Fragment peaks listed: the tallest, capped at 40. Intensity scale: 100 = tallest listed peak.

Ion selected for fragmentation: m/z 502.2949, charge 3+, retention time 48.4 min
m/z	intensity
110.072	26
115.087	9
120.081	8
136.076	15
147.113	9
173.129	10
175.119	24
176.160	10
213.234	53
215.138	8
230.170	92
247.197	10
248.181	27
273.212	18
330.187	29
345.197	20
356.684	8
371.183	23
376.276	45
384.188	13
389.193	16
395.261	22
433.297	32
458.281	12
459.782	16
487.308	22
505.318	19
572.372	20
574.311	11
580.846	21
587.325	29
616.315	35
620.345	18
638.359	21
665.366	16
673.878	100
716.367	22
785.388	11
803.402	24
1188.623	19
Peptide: (+229.16)-DLEESIRGK(+229.16) (0.99)
Modified residues: a TMT 6/10/11-plex tag on the N-terminus and a TMT 6/10/11-plex tag on K9
Formula: C59[13C]8H115N15[15N]2O21
Protein's organism: Equus caballus
Labelled peaks: y1 (376.276), y2 (433.297), y5^2 (395.261), y6^2 (459.782), y8^2 (580.846), b1 (345.197), b2 (458.281), b3 (587.325), b4 (716.367), b5 (803.402), y3-NH3 (572.372), b5-H2O (785.388), whole tag (230.170)

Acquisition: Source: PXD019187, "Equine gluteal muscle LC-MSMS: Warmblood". This sample is of Equus caballus origin. Experimental condition: strain: Warmblood; material: gluteus medius muscle; mixed groups: myofibrillar myopathy and control horses in one TMT10 set; extract: RIPA buffer protein extract, tryptic peptides. The digest was prepared with trypsin. Spectra from Q Exactive HF.